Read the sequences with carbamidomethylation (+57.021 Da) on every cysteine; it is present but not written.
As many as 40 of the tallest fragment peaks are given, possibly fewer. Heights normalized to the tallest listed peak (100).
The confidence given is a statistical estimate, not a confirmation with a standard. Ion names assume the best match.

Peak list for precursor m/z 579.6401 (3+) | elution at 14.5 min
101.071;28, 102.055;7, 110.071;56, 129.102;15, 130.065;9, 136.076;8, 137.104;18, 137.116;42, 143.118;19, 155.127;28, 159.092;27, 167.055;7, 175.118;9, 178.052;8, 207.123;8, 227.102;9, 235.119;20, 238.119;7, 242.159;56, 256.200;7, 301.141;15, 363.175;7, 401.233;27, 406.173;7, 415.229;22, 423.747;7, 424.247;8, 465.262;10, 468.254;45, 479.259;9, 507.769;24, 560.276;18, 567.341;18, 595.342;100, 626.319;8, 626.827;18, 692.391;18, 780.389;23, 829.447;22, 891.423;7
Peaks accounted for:
mz,ion
155.13,y(1)
242.16,y(2)
468.25,y(4)
626.32,y(6)
780.39,y(8)
595.34,b(5)
692.39,b(6)
829.45,b(7)
415.23,b(7)^2
479.26,b(8)^2
507.77,b(9)^2
137.12,y(1)-H2O
891.42,y(9)-NH3
626.83,b(12)-NH3^2
207.12,PH-CO internal
227.10,EP internal
235.12,PH internal
363.18,PHQ internal
101.07,immonium Q
102.06,immonium E
110.07,immonium H
Peptide matches:
- R(+10)VSLEPHQGPGTPESK(+8) - confident
Molecular formula: C61[13C]12H119N17[15N]6O25
Bonds covered: 9 of 15
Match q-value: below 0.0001
Species: Homo sapiens
Neutral mass: 1735.898 Da
Order not shown by the fragments: R1-E5, G11-T12, P13-E14

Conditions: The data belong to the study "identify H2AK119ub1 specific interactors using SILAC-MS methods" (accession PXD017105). The sample was taken from Homo sapiens. Experimental condition: strain: HEK293T; material: nuclear extract pull-down; extract: mononucleosome pull-down, in-gel digest; bait: H2AK119ub1 mononucleosome and unmodified H2A mononucleosome mixed. Protease: trypsin. Spectra from Q Exactive, fragmentation method HCD.